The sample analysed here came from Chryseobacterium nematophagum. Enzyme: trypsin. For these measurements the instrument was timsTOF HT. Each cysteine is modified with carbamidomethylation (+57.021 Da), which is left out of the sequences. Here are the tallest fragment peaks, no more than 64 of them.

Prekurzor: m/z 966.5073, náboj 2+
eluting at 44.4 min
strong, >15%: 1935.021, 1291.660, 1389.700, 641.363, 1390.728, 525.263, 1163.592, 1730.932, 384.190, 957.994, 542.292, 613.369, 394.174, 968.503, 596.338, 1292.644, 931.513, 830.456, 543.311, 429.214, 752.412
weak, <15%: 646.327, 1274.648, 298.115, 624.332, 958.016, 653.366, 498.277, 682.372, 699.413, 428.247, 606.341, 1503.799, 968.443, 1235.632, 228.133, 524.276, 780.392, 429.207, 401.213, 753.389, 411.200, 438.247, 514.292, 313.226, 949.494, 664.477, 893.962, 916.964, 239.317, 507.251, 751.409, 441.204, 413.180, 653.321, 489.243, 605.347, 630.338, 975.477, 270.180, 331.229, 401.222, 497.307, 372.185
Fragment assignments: y3 +LAK at 331.229, y5 +PD at 543.311, y6 +R at 699.413, y7 +M at 830.456, y8 +T at 931.513, y10 +TM at 1163.592, y12 +GA at 1291.660, y12^2+ at 646.327, y13 +V at 1390.728, y14 +L at 1503.799, y14^2+ at 752.412, y17 +GGL at 1730.932, b5 at 429.207, b6 +L at 542.292, b7 +V at 641.363, b14 at 1389.700, y3-H2O at 313.226, y4-H2O at 428.247, y12-NH3 at 1274.648, b4-H2O at 298.115, b5-H2O at 411.200, b6-H2O at 524.276, b6-NH3 at 525.263, b7-NH3 at 624.332, b9-H2O at 751.409, a5 at 401.213, a7 at 613.369, prec-NH3^2+ at 957.994, GGL internal at 228.133, LVG internal at 270.180
Peptide call: SNGGLLVGATMTMRPDLAK
Estimated confidence: near certain
Molecular formula: C81H142N24O26S2
Theoretical neutral mass: 1930.9969 Da
Matched intensity: 58%
Cleavages seen: 10 of 18
Precursor neutral mass: 1931.000 Da
Order taken from the database: S1-N2, G3-L5, G8-A9, T10-M11, P15-D16, L17-K19